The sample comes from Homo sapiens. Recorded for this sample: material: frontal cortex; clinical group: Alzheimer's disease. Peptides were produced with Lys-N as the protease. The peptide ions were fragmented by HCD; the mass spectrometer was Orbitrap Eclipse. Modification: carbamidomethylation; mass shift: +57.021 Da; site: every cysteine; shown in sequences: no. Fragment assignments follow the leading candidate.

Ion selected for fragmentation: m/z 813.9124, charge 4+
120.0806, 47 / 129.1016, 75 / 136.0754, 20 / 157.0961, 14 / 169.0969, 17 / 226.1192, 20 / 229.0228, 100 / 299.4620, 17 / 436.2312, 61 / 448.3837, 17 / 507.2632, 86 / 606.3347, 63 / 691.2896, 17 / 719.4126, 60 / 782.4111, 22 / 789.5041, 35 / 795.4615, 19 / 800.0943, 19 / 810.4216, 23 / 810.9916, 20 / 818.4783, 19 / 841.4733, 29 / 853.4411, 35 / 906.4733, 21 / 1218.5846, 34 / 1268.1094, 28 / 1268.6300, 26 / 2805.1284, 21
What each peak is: {"imm. F": 120.0806, "b2²⁺": 129.1016, "y4": 436.2312, "y5": 507.2632, "y6": 606.3347, "y7": 719.4126, "y8": 818.4783, "b15²⁺": 853.4411}
Hits:
1. KKITAFVPNDGCLNFIEENDEVLVAGFGR 90%
PTMs: only the fixed ones; Share of listed intensity explained: 46%; Bonds covered: 7 of 28; Protein's organism: Homo sapiens